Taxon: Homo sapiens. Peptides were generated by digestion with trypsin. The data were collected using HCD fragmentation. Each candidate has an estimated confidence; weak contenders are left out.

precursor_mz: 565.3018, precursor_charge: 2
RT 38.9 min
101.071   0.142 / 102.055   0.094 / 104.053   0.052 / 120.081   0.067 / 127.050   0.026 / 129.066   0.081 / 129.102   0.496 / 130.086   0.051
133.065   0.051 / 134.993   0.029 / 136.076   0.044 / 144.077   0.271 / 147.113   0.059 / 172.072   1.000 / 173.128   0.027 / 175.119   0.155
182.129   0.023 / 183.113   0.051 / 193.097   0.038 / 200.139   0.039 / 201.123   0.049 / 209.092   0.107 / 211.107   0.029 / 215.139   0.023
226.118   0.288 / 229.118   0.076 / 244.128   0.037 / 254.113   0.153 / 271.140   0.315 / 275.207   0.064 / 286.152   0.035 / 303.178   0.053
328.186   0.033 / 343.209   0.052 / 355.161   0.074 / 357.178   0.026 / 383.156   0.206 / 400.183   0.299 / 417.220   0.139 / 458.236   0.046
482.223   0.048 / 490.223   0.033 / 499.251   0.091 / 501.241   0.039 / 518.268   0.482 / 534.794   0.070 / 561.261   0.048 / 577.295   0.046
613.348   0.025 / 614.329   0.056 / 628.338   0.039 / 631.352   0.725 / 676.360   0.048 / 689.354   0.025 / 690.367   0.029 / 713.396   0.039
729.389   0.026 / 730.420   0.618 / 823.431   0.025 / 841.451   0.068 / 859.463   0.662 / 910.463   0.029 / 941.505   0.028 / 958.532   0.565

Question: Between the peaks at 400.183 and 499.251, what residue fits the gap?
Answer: The gap amounts to 99.068; the matching residue is valine (V) at residue mass 99.068.

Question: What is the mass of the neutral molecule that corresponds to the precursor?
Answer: It is 1128.589 Da, since (m/z − 1.00728) × 2 gives that value.

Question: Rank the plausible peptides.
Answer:
1. [Carbamyl]-QVEVLTNQR (firm, 99%)

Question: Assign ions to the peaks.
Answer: 101.071: immonium Q, 102.055: immonium E, 144.077: a1, 172.072: b1, 175.119: y1, 201.123: int VE-CO, 211.107: int VE-H2O, 215.139: int LT, 229.118: int VE, 254.113: b2-NH3, 271.140: b2, 286.152: y2-NH3, 303.178: y2, 328.186: int VEV, 383.156: b3-NH3, 400.183: b3, 417.220: y3, 482.223: b4-NH3, 499.251: b4, 501.241: y4-NH3, 518.268: y4, 613.348: y5-H2O, 614.329: y5-NH3, 631.352: y5, 730.420: y6, 841.451: y7-H2O, 859.463: y7, 941.505: y8-NH3, 958.532: y8